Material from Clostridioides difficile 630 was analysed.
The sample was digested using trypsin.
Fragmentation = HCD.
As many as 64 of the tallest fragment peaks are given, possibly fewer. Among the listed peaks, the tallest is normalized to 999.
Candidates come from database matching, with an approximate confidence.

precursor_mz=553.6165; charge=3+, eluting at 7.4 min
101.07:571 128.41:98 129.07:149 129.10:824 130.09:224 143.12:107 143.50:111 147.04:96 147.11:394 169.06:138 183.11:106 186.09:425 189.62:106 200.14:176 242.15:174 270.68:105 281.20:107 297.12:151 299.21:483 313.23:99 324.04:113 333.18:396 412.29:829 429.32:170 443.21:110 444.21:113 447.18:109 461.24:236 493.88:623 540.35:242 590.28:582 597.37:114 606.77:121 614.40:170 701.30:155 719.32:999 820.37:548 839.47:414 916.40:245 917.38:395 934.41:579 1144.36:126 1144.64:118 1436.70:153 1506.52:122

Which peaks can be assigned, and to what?
mz,ion
147.11,y1 +K
333.18,y3 +GE
461.24,y4 +Q
590.28,y5 +E
719.32,y6 +E
820.37,y7 +T
934.41,y8 +N
200.14,b2 +KA
299.21,b3 +V
412.29,b4 +L
540.35,b5 +Q
270.68,b5(2+)
597.37,b6 +G
839.47,b8 +QN
129.10,y1-18
130.09,y1-17
444.21,y4-17
916.40,y8-18
917.38,y8-17
183.11,b2-17
281.20,b3-18
186.09,int QG
242.15,int LQ
101.07,Q immonium

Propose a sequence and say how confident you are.
  KAVLQGQNTEEQGEK	0.99

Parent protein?
PTS system, beta-glucoside-specific IIABC component, bglF5 (bglF5, Q184X5), residues 79 to 93.

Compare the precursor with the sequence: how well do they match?
theoretical_mz=553.6163; error=+0.3 ppm.

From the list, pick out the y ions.
y1, y3, y4, y5, y6, y7 and y8.

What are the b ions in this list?
b2, b3, b4, b5, b6 and b8.